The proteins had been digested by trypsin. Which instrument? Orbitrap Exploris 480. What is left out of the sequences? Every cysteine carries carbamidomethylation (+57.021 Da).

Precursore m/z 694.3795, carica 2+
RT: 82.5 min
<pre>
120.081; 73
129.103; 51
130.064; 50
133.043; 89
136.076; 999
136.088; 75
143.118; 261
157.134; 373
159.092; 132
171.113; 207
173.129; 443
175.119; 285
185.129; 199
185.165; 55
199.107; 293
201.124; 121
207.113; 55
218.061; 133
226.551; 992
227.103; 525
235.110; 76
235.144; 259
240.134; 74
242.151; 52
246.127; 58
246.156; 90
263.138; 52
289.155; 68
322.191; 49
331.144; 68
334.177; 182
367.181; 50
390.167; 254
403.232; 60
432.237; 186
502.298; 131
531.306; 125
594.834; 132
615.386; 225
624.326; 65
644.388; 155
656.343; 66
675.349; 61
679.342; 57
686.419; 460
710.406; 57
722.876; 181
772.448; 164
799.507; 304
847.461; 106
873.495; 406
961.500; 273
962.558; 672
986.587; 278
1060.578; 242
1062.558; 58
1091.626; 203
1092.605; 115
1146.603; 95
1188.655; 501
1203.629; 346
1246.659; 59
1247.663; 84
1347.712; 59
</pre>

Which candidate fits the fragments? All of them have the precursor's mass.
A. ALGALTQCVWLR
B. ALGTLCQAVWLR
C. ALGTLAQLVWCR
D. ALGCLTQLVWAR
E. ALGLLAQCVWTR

The answer is D.

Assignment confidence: 99%
Assigned peaks: 175.119 = y1; 246.156 = y2; 432.237 = y3; 531.306 = y4; 644.388 = y5; 772.448 = y6; 873.495 = y7; 986.587 = y8; 1146.603 = y9; 1203.629 = y10; 185.129 = b2; 242.151 = b3; 157.134 = a2; 331.144 = LGC internal; 133.043 = C(cam) immonium; 159.092 = W immonium
Probable co-eluting peptide: TVPEYLALVVER, charge 2, m/z 694.89; its peaks: 201.124 = b2; 403.232 = y3; 502.298 = y4; 615.386 = y5; 686.419 = y6; 799.507 = y7